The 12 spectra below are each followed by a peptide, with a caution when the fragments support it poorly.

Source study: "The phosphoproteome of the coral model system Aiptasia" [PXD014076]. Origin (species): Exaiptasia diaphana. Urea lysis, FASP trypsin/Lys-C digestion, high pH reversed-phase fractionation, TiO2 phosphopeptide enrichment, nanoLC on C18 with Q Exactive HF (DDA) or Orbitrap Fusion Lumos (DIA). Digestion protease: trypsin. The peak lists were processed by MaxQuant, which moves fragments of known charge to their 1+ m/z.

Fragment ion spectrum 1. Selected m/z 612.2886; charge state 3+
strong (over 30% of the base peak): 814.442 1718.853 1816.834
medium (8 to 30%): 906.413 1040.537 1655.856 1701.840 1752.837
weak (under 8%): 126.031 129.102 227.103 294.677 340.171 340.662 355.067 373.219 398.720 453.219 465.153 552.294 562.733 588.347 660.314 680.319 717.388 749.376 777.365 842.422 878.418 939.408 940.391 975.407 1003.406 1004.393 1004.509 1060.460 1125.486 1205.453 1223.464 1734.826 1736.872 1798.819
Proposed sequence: QPM(+15.99)RVS(+79.97)PEPESKPTR
Est. probability: 90%
Precursor error: -0.3 ppm
Explained intensity: 22%
From protein: C2H2-type domain-containing protein (A0A913Y0L7)
Peaks accounted for:
* 814.442 = y7
* 1040.537 = y9
* 1003.406 = b8-H2O
* 1004.393 = b8-NH3
* 588.347 = y5
* 373.219 = y3
* 294.677 = y5++
* 717.388 = y6
* 398.720 = y7-H2O++

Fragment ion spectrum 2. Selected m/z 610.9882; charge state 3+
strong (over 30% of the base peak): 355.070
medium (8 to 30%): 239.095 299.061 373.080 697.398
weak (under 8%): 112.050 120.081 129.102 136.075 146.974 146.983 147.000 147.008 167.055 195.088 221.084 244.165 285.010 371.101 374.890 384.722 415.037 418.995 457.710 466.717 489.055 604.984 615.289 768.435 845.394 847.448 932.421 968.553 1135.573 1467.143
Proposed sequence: HGTGVYFTSIAPNKNPK
Est. probability: 90%
Precursor error: +0.2 ppm
Explained intensity: 19%
From protein: Tox-ART-HYD1 domain-containing protein (A0A913X212)
Peaks accounted for:
* 697.398 = y6
* 615.289 = b6
* 768.435 = y7
* 466.717 = b9-H2O++
* 932.421 = b9-H2O
* 129.102 = y1-H2O
* 968.553 = y9
* 384.722 = y7++
* 120.081 = immonium F
* 847.448 = y16++
* 604.984 = precursor-H2O+++
* 195.088 = b2
* 244.165 = y2
* 136.075 = immonium Y
* 845.394 = b8-H2O

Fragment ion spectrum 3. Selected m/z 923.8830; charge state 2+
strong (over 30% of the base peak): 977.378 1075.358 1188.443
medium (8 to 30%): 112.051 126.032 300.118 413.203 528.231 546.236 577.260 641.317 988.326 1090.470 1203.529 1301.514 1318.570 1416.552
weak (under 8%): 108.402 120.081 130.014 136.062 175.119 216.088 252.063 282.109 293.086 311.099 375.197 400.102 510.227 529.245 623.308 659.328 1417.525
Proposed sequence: ESTIDLISDDT(+79.97)SDEAR
Est. probability: 75%
Next best: ESTIDLISDDTS(+79.97)DEAR, 20%
Too few site-determining ions to place the modification firmly.
From protein: non-specific serine/threonine protein kinase (A0A913YCT5)
Peaks accounted for for the first candidate:
* 1075.358 = y9
* 977.378 = y9-H3PO4
* 1188.443 = y10
* 1416.552 = y12
* 1090.470 = y10-H3PO4
* 528.231 = b5-H2O
* 300.118 = b3-H2O
* 413.203 = b4-H2O
* 1318.570 = y12-H3PO4
* 1301.514 = y11
* 1203.529 = y11-H3PO4
* 577.260 = y5
* 641.317 = b6-H2O
* 988.326 = y8
* 546.236 = b5
* 659.328 = b6
* 375.197 = y3
* 175.119 = y1

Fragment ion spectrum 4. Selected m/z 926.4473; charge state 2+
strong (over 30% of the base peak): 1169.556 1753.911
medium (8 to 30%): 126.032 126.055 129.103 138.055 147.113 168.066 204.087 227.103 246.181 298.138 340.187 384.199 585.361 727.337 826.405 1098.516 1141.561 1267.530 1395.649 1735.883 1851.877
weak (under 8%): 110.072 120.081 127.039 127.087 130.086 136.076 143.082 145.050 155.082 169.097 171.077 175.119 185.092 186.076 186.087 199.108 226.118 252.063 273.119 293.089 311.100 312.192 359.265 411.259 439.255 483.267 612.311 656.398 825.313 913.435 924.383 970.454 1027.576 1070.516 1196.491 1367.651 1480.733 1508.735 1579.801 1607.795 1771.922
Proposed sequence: RSAS(+79.97)VEDVSGQAPEIVK
Est. probability: 75%
Next best: RS(+79.97)ASVEDVSGQAPEIVK, 20%
Too few site-determining ions to place the modification firmly.
From protein: Bcl-2 Bcl-2 homology region 1-3 domain-containing protein (A0A913YRA0)
Peaks accounted for for the first candidate:
* 1169.556 = b12-H3PO4
* 1395.649 = b14-H3PO4
* 227.103 = internal PE
* 1098.516 = b11-H3PO4
* 585.361 = y5
* 727.337 = b7-H3PO4
* 1267.530 = b12
* 340.187 = internal PEI
* 826.405 = b8-H3PO4
* 246.181 = y2
* 129.103 = y1-H2O
* 147.113 = y1
* 384.199 = b4-H3PO4
* 1851.877 = precursor
* 298.138 = internal APE
* 1508.735 = b15-H3PO4
* 130.086 = y1-NH3
* 359.265 = y3
* 199.108 = internal PE-CO
* 439.255 = internal PEIV
* 825.313 = b7
* 913.435 = b9-H3PO4
* 1196.491 = b11
* 970.454 = b10-H3PO4
* 1607.795 = b16-H3PO4
* 924.383 = b8
* 1027.576 = y10
* 656.398 = y6
* 273.119 = internal SGQ
* 483.267 = b5-H3PO4
* 186.087 = internal GQ
* 169.097 = internal AP
* 612.311 = b6-H3PO4

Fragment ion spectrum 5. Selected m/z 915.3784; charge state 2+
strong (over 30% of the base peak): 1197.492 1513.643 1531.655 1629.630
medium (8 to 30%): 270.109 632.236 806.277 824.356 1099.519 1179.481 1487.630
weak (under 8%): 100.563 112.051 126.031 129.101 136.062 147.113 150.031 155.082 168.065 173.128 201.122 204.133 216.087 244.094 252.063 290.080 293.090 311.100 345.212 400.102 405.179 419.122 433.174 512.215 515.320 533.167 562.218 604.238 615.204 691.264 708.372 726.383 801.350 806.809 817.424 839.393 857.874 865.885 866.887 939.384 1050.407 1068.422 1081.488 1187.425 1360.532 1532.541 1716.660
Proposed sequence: LSPGDYEEDPNTS(+79.97)PTK
Est. probability: 95%
Precursor error: +1.0 ppm
Explained intensity: 47%
From protein: Phosphatidylinositide phosphatase SAC2 (A0A913Y0F0)
Peaks accounted for:
* 1629.630 = y14
* 1531.655 = y14-H3PO4
* 824.356 = y7
* 270.109 = internal PGD
* 1716.660 = y15
* 1360.532 = y11
* 345.212 = y3
* 939.384 = y8
* 806.809 = y14-NH3++
* 1050.407 = y9-H2O
* 1068.422 = y9
* 691.264 = internal PGDYEE
* 147.113 = y1
* 173.128 = a2
* 562.218 = internal PGDYE
* 726.383 = y7-H3PO4
* 433.174 = internal PGDY
* 201.122 = b2
* 512.215 = y4
* 155.082 = internal PG
* 129.101 = y1-H2O

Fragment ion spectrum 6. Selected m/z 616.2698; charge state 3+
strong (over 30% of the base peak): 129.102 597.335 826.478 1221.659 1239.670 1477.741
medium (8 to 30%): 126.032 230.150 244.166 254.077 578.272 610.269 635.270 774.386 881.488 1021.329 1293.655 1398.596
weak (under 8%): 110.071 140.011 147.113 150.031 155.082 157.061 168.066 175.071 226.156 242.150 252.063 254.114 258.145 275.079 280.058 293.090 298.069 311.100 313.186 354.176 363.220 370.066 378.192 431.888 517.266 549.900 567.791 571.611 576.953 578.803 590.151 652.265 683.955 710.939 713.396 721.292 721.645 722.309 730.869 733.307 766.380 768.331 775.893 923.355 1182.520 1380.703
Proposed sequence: DSS(+79.97)PSHSQDTKPANAPK
Est. probability: 60%
Next best: DS(+79.97)SPSHSQDTKPANAPK, 35%
Too few site-determining ions to place the modification firmly.
From protein: SCP domain-containing protein (A0A913YQE2)
Peaks accounted for for the first candidate:
* 1477.741 = y14
* 597.335 = y6
* 129.102 = y1-H2O
* 826.478 = y8
* 1293.655 = y12
* 610.269 = precursor-H2O+++
* 1021.329 = b9
* 244.166 = y2
* 230.150 = internal TK
* 578.803 = y11++
* 1380.703 = y13
* 652.265 = internal PSHSQD
* 730.869 = y14-NH3++
* 370.066 = b3
* 147.113 = y1
* 226.156 = y2-H2O
* 175.071 = a2
* 110.071 = immonium H
* 354.176 = internal PANA
* 363.220 = y7++
* 923.355 = b9-H3PO4

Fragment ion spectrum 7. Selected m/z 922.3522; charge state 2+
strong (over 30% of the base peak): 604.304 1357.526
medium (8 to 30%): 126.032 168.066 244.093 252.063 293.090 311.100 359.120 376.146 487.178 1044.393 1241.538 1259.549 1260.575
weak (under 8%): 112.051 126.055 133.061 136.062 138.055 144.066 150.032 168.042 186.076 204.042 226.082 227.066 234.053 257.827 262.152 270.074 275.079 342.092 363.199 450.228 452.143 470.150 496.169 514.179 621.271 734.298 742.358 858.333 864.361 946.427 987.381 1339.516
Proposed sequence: DQDQPSEGESS(+79.97)PGSTSR
Est. probability: 80%
Next best: DQDQPSEGES(+79.97)SPGSTSR, 15%
Too few site-determining ions to place the modification firmly.
From protein: Dystrophin (A0A913YBN7)
Peaks accounted for for the first candidate:
* 1357.526 = y13
* 604.304 = y6
* 244.093 = b2
* 1259.549 = y13-H3PO4
* 487.178 = b4
* 1044.393 = y10
* 359.120 = b3
* 227.066 = b2-NH3
* 363.199 = y3
* 1339.516 = y13-H2O
* 470.150 = b4-NH3
* 858.333 = y8
* 946.427 = y10-H3PO4
* 987.381 = y9
* 262.152 = y2
* 342.092 = b3-NH3
* 450.228 = y4
* 734.298 = y14-H2O++
* 226.082 = b2-H2O

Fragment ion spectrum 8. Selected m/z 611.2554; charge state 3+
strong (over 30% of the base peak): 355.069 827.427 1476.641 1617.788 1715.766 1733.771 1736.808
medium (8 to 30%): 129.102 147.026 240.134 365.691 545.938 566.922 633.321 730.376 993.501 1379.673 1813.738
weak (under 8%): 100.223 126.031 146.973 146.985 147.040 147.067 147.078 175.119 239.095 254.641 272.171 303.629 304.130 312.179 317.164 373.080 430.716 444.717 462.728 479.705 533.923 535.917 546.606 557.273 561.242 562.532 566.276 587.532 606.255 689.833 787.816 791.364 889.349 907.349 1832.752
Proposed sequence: EKTTNS(+79.97)PS(+79.97)PPPSHHR
Est. probability: 60%
Next best: EKT(+79.97)TNSPS(+79.97)PPPSHHR, 15%; EKTT(+79.97)NSPS(+79.97)PPPSHHR, 15%; EKTT(+79.97)NS(+79.97)PSPPPSHHR, 5%
Too few site-determining ions to place the modification firmly.
Peaks accounted for for the first candidate:
* 827.427 = y7
* 1476.641 = y13-H3PO4
* 633.321 = y5
* 240.134 = b2-H2O
* 730.376 = y6
* 993.501 = y9-H3PO4
* 365.691 = y6++
* 175.119 = y1
* 907.349 = b8-H3PO4
* 787.816 = y13++
* 312.179 = y2
* 317.164 = y5++

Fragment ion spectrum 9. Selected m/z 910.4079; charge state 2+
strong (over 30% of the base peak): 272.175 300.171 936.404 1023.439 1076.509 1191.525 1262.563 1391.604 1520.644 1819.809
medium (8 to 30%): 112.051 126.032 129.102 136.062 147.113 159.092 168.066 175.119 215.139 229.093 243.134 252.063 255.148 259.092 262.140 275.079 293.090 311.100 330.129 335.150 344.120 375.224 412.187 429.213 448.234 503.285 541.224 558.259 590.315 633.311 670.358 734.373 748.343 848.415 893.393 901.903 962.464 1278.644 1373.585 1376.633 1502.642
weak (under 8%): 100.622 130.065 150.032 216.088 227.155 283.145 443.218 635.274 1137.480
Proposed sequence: WLEEADNNNGSSGALDK
Est. probability: 99%
Precursor error: -0.4 ppm
Explained intensity: 67%
From protein: POU domain protein (A0A913XBY8)
Peaks accounted for:
* 272.175 = a2
* 1520.644 = y15
* 1191.525 = y12
* 1262.563 = y13
* 1391.604 = y14
* 1819.809 = precursor
* 300.171 = b2
* 1076.509 = y11
* 429.213 = b3
* 159.092 = immonium W
* 734.373 = y8
* 262.140 = y2
* 243.134 = internal LE
* 1502.642 = y15-H2O
* 375.224 = y3
* 344.120 = internal DNN
* 962.464 = y10
* 229.093 = internal NN
* 848.415 = y9
* 901.903 = precursor-NH3++
* 259.092 = internal EE
* 503.285 = y5
* 590.315 = y6
* 129.102 = y1-H2O
* 330.129 = internal EEA
* 558.259 = b4
* 215.139 = internal LE-CO
* 147.113 = y1
* 1373.585 = y14-H2O
* 443.218 = internal LEEA

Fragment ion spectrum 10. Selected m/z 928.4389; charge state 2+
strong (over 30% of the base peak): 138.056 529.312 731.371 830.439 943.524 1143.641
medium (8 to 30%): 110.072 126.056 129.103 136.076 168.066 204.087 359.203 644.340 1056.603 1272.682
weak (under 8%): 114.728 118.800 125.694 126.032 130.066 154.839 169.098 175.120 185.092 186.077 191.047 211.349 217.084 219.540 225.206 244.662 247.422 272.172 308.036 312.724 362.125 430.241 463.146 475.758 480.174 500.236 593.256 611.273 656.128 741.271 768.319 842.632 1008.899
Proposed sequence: VS(+79.97)TSEESLLVSDVASPR
Est. probability: 60%
Next best: VSTS(+79.97)EESLLVSDVASPR, 30%; VST(+79.97)SEESLLVSDVASPR, 10%
Too few site-determining ions to place the modification firmly.
From protein: Unconventional myosin-IXb-like (A0A913WQG1)
Peaks accounted for for the first candidate:
* 943.524 = y9
* 830.439 = y8
* 731.371 = y7
* 1143.641 = y11
* 529.312 = y5
* 1272.682 = y12
* 1056.603 = y10
* 644.340 = y6
* 359.203 = y3
* 217.084 = internal SE
* 430.241 = y4
* 272.172 = y2
* 185.092 = internal SP
* 175.120 = y1
* 169.098 = b2-H3PO4

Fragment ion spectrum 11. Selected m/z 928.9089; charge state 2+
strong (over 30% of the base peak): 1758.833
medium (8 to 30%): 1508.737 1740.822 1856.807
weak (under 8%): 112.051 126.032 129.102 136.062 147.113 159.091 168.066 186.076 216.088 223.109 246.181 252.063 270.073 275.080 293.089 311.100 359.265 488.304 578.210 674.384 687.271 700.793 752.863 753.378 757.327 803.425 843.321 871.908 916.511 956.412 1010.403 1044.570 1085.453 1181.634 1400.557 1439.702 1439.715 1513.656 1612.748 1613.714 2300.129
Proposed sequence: S(+79.97)YSEEHQIEWEIVK
Est. probability: 75%
Next best: SYS(+79.97)EEHQIEWEIVK, 25%
Too few site-determining ions to place the modification firmly.
From protein: Amino acid permease/ SLC12A domain-containing protein (A0A913WZP5)
Peaks accounted for for the first candidate:
* 1856.807 = precursor
* 1508.737 = y12-H2O
* 246.181 = y2
* 1181.634 = y9
* 1513.656 = b12-H3PO4
* 147.113 = y1
* 916.511 = y7
* 1439.715 = y11
* 700.793 = b11-H3PO4++
* 1400.557 = b11-H3PO4
* 803.425 = y6
* 1085.453 = b9-H3PO4
* 359.265 = y3
* 129.102 = y1-H2O
* 1044.570 = y8
* 956.412 = b8-H3PO4
* 674.384 = y5
* 488.304 = y4
* 843.321 = b7-H3PO4
* 757.327 = b12-H3PO4++
* 578.210 = b5-H3PO4
* 159.091 = immonium W

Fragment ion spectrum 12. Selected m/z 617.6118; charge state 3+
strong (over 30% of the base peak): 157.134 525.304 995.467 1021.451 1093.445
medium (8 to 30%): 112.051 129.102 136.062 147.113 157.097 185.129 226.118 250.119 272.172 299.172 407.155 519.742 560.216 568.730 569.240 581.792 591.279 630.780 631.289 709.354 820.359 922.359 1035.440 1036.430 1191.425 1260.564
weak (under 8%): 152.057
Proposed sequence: AINYEPQLDDS(+79.97)PPPSK
Est. probability: 98%
Precursor error: +0.0 ppm
Explained intensity: 41%
Peaks accounted for:
* 525.304 = y5
* 157.134 = a2
* 591.279 = b5
* 1035.440 = y9
* 922.359 = y8
* 407.155 = internal NYE
* 581.792 = y11-H3PO4++
* 299.172 = b3
* 129.102 = y1-H2O
* 631.289 = y11++ 13C
* 709.354 = y7-H3PO4
* 185.129 = b2
* 157.097 = y3-H2O++
* 1036.430 = y9 13C
* 630.780 = y11++
* 147.113 = y1